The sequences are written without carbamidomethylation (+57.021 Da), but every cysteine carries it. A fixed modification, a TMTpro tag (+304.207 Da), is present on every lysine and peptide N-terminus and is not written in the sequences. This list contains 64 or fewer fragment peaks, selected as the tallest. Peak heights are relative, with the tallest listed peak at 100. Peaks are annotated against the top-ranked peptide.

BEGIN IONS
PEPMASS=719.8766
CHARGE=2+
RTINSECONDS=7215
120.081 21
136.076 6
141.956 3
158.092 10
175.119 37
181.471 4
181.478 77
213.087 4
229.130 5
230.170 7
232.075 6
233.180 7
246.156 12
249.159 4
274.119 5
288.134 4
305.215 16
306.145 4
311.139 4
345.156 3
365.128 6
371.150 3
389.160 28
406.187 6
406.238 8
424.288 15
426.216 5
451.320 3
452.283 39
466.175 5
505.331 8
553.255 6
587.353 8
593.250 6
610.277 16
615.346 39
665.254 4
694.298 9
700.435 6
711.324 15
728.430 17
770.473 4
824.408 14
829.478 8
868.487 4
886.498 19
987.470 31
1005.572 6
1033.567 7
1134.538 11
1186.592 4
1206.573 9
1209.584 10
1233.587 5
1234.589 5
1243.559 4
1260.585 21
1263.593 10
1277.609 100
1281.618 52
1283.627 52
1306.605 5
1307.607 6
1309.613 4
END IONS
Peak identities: 452.283 [b1]; 615.346 [b2]; 175.119 [y1]; 987.470 [y8]; 389.160 [y3-NH3]; 120.081 [immonium F]; 886.498 [b5]; 728.430 [b3]; 305.215 [whole tag]; 610.277 [y5]; 424.288 [a1]; 711.324 [y6]; 824.408 [y7]; 246.156 [y2]; 158.092 [y1-NH3]; 694.298 [y6-NH3]; 829.478 [b4]; 587.353 [a2]; 1033.567 [b6]; 232.075 [internal CA]; 1005.572 [a6]; 136.076 [immonium Y]; 700.435 [a3]; 406.187 [y3]; 593.250 [y5-NH3]; 365.128 [internal GFC]; 553.255 [y4]; 229.130 [y2-NH3]; 466.175 [internal TGFC]; 868.487 [b5-H2O]; 306.145 [internal TGF]; 288.134 [internal TGF-H2O]
Rank 1: FYITGFCAR 99%
Modifications: only the fixed ones; Theoretical neutral mass: 1437.7399 Da; Precursor error: -0.9 ppm; Share of listed intensity explained: 49%; Bond coverage: 8 of 8; Neutral mass: 1437.739 Da; Stretches of unproven order: none

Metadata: Species in the dataset: Homo sapiens and Mus musculus. Recorded for this sample: run type: fraction series; material: hippocampus; tmt channels: wild type and Crbn knockout mice (4 each); fraction: 14. enzyme=trypsin. Run on Orbitrap Eclipse, fragmented with HCD.